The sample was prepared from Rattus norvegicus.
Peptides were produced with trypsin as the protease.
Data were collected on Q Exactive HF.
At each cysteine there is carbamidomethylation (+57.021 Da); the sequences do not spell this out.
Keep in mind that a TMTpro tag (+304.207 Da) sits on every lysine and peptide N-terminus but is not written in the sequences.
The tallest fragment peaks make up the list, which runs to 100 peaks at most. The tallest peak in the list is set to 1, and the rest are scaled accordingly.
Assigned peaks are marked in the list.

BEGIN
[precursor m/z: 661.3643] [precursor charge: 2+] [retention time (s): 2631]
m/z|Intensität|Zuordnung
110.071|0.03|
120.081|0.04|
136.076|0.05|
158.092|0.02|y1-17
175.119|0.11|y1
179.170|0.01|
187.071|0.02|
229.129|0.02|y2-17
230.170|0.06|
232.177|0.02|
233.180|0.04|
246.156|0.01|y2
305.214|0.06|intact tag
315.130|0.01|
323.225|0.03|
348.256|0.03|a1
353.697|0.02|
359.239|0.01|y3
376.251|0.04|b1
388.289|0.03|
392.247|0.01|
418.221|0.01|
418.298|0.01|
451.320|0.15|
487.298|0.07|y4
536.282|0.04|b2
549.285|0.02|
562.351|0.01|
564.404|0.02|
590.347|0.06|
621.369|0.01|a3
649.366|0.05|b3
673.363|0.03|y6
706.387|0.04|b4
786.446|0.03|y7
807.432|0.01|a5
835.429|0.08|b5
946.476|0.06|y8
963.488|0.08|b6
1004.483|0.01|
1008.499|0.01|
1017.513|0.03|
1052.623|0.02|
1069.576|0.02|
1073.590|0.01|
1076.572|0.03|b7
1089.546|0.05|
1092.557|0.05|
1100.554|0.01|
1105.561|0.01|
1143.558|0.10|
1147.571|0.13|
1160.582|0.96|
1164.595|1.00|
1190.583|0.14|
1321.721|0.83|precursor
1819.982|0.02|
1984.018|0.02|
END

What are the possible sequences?
  ACLGEQLAR (prob. 0.99)

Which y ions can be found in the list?
y1, y2, y3, y4, y6, y7 and y8.

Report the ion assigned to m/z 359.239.
mz=359.239; ion=y3; description=the last 3 residues (LAR), charge 1+